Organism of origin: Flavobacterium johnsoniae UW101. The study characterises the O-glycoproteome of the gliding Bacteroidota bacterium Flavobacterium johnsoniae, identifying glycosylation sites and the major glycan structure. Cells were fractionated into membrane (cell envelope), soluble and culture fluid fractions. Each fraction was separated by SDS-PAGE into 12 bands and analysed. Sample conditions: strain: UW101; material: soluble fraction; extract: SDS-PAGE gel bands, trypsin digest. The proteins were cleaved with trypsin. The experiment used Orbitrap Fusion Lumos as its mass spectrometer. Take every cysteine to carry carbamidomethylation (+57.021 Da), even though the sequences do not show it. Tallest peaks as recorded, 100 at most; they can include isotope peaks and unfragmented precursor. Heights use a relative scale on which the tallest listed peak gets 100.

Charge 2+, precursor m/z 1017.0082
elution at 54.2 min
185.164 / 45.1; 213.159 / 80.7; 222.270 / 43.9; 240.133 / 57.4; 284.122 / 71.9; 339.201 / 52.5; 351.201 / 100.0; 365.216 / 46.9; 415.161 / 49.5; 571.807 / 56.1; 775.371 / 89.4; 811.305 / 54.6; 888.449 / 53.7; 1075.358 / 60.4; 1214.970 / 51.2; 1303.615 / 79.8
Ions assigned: 351.201 is y3; 775.371 is y6; 888.449 is y7; 213.159 is b2; 339.201 is b4-H2O; 185.164 is a2; 284.122 is internal PAD
Suggested sequence: VLGSIFNPADMLYNFFGK
Certainty: 60%
Measured neutral mass: 2032.002 Da